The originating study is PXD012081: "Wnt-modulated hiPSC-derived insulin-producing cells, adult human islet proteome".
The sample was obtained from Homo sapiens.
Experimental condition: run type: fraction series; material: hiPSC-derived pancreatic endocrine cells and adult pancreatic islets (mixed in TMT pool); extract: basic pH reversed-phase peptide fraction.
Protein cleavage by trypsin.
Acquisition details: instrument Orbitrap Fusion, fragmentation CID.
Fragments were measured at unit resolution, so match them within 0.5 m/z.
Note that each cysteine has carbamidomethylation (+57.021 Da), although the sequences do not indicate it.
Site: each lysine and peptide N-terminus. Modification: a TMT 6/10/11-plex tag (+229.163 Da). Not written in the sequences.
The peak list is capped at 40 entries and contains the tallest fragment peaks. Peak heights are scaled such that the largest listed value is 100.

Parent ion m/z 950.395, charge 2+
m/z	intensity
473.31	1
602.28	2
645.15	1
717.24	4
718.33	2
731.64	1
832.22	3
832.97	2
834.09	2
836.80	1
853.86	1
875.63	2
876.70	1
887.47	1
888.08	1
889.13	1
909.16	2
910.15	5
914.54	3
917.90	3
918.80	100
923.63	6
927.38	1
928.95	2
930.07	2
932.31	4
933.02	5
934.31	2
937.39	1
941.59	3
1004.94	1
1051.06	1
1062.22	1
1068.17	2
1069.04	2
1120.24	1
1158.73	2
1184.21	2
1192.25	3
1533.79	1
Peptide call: NEEDDMVEM[Oxidation]EEER (prob. 85%) or something unlisted (prob. 15%)
Calculated mass: 1898.7713 Da; Protein: Nucleobindin-2 (NUCB2, P80303); Organism: Homo sapiens; Residues whose order the peaks leave open: N1-D4, M6-R13
Assignments: [(1068.17, "y8"), (717.24, "b4"), (832.22, "b5"), (941.59, "parent-H2O++"), (718.33, "b4 M+1"), (1069.04, "y8 M+1")]